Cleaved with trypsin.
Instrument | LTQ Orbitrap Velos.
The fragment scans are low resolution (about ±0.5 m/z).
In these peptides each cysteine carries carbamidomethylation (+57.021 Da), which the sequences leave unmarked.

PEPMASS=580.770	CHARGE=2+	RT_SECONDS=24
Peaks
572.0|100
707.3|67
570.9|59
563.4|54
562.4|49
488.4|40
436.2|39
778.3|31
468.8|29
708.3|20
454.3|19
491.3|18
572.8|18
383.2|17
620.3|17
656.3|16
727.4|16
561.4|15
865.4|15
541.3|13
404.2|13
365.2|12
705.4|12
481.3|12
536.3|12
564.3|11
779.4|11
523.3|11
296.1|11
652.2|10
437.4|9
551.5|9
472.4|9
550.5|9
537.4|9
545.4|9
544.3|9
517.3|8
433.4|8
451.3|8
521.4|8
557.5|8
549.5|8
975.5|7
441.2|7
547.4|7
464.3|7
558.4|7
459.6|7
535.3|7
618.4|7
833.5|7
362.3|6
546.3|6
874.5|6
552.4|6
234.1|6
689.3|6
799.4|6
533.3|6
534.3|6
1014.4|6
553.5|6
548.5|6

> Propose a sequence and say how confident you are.
[-17.0265]-QIASASEEQSK (firm)

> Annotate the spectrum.
y2 at 234.1, b3 at 296.1, y3 at 362.3, b4-H2O at 365.2, b4 at 383.2, y8^2 at 433.4, b5-H2O at 436.2, b5 at 454.3, y9^2 at 468.8, y4 at 491.3, b6-H2O at 523.3, b6 at 541.3, precursor-H2O^2 at 572.0, y5 at 620.3, y6-H2O at 689.3, y6 at 707.3, y6 isotope at 708.3, y7 at 778.3, y7 isotope at 779.4, b8 at 799.4, y8 at 865.4, b10 at 1014.4

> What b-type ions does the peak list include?
b3, b4, b5, b6, b8 and b10.

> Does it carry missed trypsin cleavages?
No site was missed.

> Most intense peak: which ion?
At m/z 572.0 the ion is precursor-H2O^2, which denotes the whole peptide after loss of water.

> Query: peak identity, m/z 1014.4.
For m/z 1014.4, the assignment is b10: the first 10 residues (QIASASEEQS), charge 1+.